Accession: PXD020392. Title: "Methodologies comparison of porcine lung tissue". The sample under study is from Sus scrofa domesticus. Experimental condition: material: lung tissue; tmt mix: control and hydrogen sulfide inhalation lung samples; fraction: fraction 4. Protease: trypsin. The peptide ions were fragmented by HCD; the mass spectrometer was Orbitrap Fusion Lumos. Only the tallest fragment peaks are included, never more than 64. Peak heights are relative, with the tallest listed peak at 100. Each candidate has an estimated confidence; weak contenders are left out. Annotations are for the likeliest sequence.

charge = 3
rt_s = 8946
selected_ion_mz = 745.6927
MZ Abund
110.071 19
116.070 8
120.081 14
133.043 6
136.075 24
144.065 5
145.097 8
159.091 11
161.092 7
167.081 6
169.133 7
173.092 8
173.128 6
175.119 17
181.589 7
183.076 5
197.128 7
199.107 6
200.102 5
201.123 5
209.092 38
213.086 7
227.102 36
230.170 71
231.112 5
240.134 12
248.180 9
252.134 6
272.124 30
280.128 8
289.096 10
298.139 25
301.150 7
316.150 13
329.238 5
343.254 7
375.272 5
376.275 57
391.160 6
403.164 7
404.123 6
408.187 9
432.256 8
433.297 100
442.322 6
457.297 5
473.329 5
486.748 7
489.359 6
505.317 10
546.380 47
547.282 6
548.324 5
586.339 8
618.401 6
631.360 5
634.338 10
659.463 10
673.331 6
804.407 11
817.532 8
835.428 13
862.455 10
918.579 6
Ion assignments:
a1 116.070
immonium F 120.081
immonium C(cam) 133.043
immonium Y 136.075
b1 144.065
internal-TA-28 145.097
internal-TA 173.092
internal-SL-28 173.128
internal-AQ 200.102
internal-SL 201.123
b2-18 227.102
cleaved tag 230.170
internal-C[Carbamidomethyl]Q 289.096
b3-18 298.139
internal-TAQ 301.150
b3 316.150
y1 376.275
internal-QFD 391.160
internal-DC[Carbamidomethyl]Q 404.123
y2 433.297
y3 546.380
y4 659.463
y6 817.532
y7 918.579
Candidates:
#1 [Acetyl]-TTAQFDC[Carbamidomethyl]QYC[Carbamidomethyl]TASLLGK[TMT6plex]	99%
Modifications: acetylation on the N-terminus, carbamidomethylation on C7, carbamidomethylation on C10 and a TMT 6/10/11-plex tag on K17 | Mass error: +0.5 ppm